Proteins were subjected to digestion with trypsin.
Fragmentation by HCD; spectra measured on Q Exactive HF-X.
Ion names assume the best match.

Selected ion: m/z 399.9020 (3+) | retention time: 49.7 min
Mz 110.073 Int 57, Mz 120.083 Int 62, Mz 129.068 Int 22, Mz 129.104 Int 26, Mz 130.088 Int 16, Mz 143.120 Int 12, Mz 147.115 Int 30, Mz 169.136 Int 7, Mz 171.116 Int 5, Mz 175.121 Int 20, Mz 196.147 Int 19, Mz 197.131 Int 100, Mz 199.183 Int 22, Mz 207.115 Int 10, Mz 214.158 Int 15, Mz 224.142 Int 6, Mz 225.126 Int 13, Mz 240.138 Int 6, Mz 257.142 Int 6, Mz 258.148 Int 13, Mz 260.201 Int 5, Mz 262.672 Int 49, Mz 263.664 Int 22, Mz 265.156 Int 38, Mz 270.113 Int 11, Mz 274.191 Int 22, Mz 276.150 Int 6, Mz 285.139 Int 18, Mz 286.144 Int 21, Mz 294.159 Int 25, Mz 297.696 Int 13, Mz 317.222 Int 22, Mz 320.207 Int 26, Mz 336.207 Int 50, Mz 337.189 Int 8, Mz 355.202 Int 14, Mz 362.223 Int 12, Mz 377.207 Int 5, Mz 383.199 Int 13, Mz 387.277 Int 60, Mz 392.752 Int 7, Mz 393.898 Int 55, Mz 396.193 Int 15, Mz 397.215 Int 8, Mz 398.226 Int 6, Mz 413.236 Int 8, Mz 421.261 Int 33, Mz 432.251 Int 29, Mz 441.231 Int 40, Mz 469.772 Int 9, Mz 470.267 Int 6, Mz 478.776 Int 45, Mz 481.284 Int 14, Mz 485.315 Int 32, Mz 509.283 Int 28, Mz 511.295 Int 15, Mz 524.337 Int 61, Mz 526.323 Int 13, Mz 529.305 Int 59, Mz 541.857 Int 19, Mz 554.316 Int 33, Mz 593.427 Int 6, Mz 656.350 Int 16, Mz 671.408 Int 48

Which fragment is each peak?
imm. H: 110.073
imm. F: 120.083
int(GI-CO): 143.120
int(GI): 171.116
y1: 175.121
a2: 214.158
b2-H2O: 224.142
b2-NH3: 225.126
int(FH-CO): 257.142
y4^2: 262.672
y2: 274.191
int(FH): 285.139
int(IDG): 286.144
y5^2: 336.207
y3: 387.277
y6^2: 392.752
prec-H2O^3: 393.898
b4-H2O: 396.193
int(IFH): 398.226
y7^2: 421.261
y8-H2O^2: 469.772
y8-NH3^2: 470.267
y8^2: 478.776
b5-H2O: 509.283
y4: 524.337
b6-H2O: 656.350
y5: 671.408

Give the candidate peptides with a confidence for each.
#1 QIDGIFHIVR (confidence 0.99)

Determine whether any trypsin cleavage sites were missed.
None.